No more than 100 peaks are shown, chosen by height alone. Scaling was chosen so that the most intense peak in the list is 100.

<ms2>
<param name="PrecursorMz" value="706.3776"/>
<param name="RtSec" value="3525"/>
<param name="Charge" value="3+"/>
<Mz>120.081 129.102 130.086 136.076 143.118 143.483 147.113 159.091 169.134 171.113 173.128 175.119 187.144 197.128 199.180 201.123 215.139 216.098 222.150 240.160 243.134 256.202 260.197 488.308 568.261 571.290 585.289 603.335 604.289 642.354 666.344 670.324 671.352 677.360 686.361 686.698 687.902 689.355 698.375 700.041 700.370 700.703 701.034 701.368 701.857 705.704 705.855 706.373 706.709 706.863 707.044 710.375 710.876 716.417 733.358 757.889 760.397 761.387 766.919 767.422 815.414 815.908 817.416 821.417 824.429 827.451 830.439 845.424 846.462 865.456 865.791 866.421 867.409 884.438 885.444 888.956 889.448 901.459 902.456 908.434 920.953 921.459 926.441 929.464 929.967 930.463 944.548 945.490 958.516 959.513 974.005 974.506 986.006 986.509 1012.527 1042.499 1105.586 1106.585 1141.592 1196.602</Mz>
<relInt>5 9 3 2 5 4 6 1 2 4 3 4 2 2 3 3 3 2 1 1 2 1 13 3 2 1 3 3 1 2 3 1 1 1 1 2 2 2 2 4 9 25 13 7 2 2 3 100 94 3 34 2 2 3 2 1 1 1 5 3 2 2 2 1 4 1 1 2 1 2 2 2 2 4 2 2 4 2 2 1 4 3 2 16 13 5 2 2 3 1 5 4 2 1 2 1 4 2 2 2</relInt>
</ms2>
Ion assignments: precursor³⁺ = 706.373, precursor³⁺ iso1 = 706.709, precursor³⁺ iso2 = 707.044, precursor-NH3³⁺ = 700.703, b16²⁺ = 929.464, y2 = 260.197, precursor-NH3³⁺ iso1 = 701.034, b16²⁺ iso1 = 929.967, precursor-H2O³⁺ = 700.370, y1-H2O = 129.102, precursor-NH3³⁺ iso2 = 701.368, y1 = 147.113, y13²⁺ = 766.919, a1 = 143.118, imm(F) = 120.081, y17²⁺ = 974.005, b16²⁺ iso2 = 930.463, b1 = 171.113, y17²⁺ iso1 = 974.506, b8 = 884.438, y14²⁺ = 824.429, y9 = 1105.586, b16-NH3²⁺ = 920.953, y1-NH3 = 130.086, y6 = 716.417, y13²⁺ iso1 = 767.422, y8 = 958.516, y4 = 488.308, y5 = 603.335, b16-NH3²⁺ iso1 = 921.459, b5 = 585.289, internal IE-CO = 215.139, y15²⁺ = 888.956, y14-NH3²⁺ = 815.908, b9 = 1012.527, y12-NH3²⁺ = 701.857, b14²⁺ = 815.414, b6 = 698.375, internal IE = 243.134, b8-H2O = 866.421, b8-NH3 = 867.409, b17²⁺ = 986.006, b5-NH3 = 568.261, y16²⁺ = 945.490, y12²⁺ = 710.375, y9 iso1 = 1106.585, y12²⁺ iso1 = 710.876, b8 iso1 = 885.444, b10-H2O = 1141.592, y7-NH3 = 827.451, b13²⁺ = 757.889, b17²⁺ iso1 = 986.509, y8 iso1 = 959.513, b10-H2O²⁺ = 571.290
Hits:
#1 [Acetyl]-KGIEDLGEKFNQLDLDLK	fairly high
Modifications: acetylation on the N-terminus
Chemical formula: C94H153N23O32
Theoretical neutral mass: 2116.1052 Da
Precursor mass error: +2.7 ppm
Explained intensity: 82%
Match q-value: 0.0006

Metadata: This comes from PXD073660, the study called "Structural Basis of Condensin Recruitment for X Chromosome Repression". The biological material was derived from Caenorhabditis elegans. Conditions of this sample: treatment: BS3 cross-linking; dose: 0.5 mM BS3; extract: in-gel trypsin digest of cross-linked bands. The enzyme used for digestion was trypsin. Instrument: Orbitrap Ascend.